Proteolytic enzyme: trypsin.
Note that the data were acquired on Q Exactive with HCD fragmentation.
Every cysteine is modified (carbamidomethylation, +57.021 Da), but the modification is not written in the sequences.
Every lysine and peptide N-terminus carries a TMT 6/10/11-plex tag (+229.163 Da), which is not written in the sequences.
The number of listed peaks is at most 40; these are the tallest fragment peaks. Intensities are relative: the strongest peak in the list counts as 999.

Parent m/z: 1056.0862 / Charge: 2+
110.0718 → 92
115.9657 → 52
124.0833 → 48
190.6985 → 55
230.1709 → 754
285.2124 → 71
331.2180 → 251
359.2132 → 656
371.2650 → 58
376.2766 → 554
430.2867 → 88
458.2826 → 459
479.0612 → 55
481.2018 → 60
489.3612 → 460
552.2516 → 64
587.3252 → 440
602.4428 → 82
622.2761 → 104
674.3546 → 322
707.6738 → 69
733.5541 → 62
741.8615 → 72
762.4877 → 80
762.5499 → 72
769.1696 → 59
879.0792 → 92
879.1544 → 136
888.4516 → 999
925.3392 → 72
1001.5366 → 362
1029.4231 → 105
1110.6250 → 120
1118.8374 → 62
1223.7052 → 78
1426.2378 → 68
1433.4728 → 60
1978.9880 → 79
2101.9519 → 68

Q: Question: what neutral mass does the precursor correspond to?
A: In daltons, 2110.158, from (m/z − 1.00728) × 2.

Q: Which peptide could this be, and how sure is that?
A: EVESVDLPNCHLIK (confidence 99%)

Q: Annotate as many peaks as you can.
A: 110.0718 (H immonium); 230.1709 (tag ion); 331.2180 (a1); 359.2132 (b1); 376.2766 (y1); 430.2867 (a2); 458.2826 (b2); 489.3612 (y2); 587.3252 (b3); 602.4428 (y3); 622.2761 (internal PNCHL); 674.3546 (b4); 888.4516 (b6); 1001.5366 (b7); 1110.6250 (y7); 1223.7052 (y8)